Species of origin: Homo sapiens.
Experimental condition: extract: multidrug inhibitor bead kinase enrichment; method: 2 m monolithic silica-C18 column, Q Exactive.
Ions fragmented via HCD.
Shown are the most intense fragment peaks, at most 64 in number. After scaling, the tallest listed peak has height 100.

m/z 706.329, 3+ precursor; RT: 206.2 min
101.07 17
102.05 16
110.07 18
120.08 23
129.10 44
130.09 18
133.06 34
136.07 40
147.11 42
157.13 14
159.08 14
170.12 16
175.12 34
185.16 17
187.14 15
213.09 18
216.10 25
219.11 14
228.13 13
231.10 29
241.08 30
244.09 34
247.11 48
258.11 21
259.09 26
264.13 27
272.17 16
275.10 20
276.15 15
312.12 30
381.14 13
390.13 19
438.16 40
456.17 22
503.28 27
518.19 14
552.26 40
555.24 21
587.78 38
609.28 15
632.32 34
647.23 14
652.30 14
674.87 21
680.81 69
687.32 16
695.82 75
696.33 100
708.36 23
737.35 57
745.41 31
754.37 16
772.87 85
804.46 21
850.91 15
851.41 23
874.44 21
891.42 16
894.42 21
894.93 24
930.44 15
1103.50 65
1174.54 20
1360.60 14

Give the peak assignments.
175.12 y1, 754.37 y6, 891.42 y7, 1103.50 y9, 552.26 y9^2, 1174.54 y10, 587.78 y10^2, 652.30 y11^2, 1360.60 y12, 680.81 y12^2, 737.35 y13^2, 772.87 y14^2, 850.91 y16^2, 894.42 y17^2, 259.09 b2, 241.08 b2-18, 312.12 b3-18, 456.17 b5-18, 555.24 b6-18, 102.05 a1, 231.10 a2, 159.08 internal AS, 213.09 internal PD, 216.10 internal ASG, 228.13 internal GVA, 258.11 internal GEA, 110.07 H immonium, 136.07 Y immonium, 851.41 y16^2 iso1

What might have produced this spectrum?
EEASGVALGEAPDHSYESLR (prob. 99%)

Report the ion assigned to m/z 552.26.
The signal at m/z 552.26 corresponds to y9^2, namely the last 9 residues (PDHSYESLR), charge 2+.

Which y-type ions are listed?
y1, y6, y7, y9, y10, y11, y12, y13, y14, y16 and y17.